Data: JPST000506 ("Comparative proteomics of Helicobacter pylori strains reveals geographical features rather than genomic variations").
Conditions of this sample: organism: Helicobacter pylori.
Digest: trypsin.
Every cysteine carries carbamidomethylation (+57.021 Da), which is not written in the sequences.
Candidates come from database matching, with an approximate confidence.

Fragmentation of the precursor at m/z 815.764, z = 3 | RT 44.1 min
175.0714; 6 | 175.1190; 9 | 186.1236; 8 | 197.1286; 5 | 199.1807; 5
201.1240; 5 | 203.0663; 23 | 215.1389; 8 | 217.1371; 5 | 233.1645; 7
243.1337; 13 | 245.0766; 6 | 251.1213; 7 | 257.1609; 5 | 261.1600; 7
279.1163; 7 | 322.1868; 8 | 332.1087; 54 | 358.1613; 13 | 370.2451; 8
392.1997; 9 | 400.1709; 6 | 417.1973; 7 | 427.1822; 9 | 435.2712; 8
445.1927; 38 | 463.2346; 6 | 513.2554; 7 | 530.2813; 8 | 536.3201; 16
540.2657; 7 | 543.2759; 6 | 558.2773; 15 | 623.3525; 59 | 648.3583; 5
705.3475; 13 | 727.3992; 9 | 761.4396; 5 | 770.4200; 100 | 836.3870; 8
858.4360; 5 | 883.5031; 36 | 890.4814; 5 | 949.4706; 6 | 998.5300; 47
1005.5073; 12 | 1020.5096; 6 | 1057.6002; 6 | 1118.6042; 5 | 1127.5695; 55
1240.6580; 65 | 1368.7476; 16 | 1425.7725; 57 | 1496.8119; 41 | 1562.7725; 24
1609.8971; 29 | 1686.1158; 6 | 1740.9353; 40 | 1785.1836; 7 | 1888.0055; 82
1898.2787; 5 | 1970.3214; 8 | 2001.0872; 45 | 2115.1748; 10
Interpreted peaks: {"175.1190": "y1 +R", "322.1868": "y2 +F", "435.2712": "y3 +L", "536.3201": "y4 +T", "623.3525": "y5 +S", "770.4200": "y6 +F", "883.5031": "y7 +I", "998.5300": "y8 +D", "1127.5695": "y9 +E", "1240.6580": "y10 +L", "1368.7476": "y11 +K", "1425.7725": "y12 +G", "1496.8119": "y13 +A", "1609.8971": "y14 +L", "1740.9353": "y15 +M", "1888.0055": "y16 +F", "2001.0872": "y17 +L", "203.0663": "b2 +SD", "332.1087": "b3 +E", "445.1927": "b4 +L", "558.2773": "b5 +L", "705.3475": "b6 +F", "836.3870": "b7 +M", "949.4706": "b8 +L", "1020.5096": "b9 +A", "1562.7725": "b14", "427.1822": "b4-H2O", "540.2657": "b5-H2O", "175.0714": "a2", "417.1973": "a4", "530.2813": "a5", "186.1236": "internal GK", "197.1286": "internal TL-H2O", "215.1389": "internal TL", "233.1645": "internal LF-CO", "243.1337": "internal EL", "245.0766": "internal DE", "251.1213": "internal FM-CO", "257.1609": "internal AGK", "261.1600": "internal LF", "279.1163": "internal FM", "358.1613": "internal DEL", "370.2451": "internal LAGK", "392.1997": "internal LFM", "463.2346": "internal FMLA"}
Peptide call: SDELLFMLAGKLEDIFSTLFR
Reliability: 99%
PTMs: none | Calculated mass: 2444.2661 Da | Intensity explained: 90% | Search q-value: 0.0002 | Neutral mass: 2444.270 Da | Residues the ladder does not order: S1-D2